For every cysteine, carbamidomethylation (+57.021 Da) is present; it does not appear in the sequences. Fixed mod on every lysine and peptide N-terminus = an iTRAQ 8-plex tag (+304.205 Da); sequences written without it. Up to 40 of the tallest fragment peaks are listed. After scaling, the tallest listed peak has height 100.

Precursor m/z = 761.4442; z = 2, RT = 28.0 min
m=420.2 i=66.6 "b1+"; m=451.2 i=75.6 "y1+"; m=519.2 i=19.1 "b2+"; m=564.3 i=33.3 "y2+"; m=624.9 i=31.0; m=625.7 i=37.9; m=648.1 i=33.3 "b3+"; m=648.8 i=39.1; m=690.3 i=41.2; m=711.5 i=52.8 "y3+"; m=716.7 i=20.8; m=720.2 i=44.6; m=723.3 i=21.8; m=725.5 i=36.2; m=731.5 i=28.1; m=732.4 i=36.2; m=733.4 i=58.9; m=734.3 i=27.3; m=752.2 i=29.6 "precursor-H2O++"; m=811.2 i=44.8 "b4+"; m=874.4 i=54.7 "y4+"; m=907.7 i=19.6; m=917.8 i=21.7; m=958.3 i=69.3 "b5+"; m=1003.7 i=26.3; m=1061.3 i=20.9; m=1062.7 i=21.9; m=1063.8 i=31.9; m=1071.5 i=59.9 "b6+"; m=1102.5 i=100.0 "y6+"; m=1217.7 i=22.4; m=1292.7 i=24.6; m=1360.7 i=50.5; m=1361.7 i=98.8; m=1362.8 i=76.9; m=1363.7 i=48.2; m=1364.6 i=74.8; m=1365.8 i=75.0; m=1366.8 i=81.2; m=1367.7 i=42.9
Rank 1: DVEYFLK, secure
Modifications: only the fixed ones | Explained intensity: 36% | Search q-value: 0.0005 | Source protein: tRNA (uracil(54)-C(5))-methyltransferase (TRM2, P33753) | Protein positions: 599-605 | Organism: Saccharomyces cerevisiae | Residues whose order the peaks leave open: none

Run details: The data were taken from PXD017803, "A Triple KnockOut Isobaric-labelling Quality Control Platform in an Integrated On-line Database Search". The sample analysed here came from Saccharomyces cerevisiae. Proteolysis was carried out with trypsin. MS2 fragmentation method: CID. Fragment m/z values are accurate only to about 0.5.